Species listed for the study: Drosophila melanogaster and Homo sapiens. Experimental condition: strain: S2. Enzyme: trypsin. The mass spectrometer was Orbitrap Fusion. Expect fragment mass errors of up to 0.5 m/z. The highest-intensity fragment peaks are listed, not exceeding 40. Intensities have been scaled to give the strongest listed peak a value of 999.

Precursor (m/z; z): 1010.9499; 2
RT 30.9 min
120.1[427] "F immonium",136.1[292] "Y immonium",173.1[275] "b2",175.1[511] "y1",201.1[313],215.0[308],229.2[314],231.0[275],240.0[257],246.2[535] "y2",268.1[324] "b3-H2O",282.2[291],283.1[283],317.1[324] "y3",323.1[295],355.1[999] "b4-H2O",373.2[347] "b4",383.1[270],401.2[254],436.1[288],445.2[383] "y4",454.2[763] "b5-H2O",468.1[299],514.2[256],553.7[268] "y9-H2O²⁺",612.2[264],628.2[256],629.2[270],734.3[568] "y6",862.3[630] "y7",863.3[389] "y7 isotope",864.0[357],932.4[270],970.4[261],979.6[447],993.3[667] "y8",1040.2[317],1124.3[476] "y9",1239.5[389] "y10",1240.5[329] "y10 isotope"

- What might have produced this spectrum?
  1) ATLSVFYDMMQC[Carbamidomethyl]EQAAR (confidence 99%)

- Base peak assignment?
  m/z 355.1 is assigned as b4-H2O, that is, the first 4 residues (ATLS), charge 1+ after loss of water.

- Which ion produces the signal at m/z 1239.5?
  m/z 1239.5 is due to y10, that is, the last 10 residues (DMMQCEQAAR), charge 1+.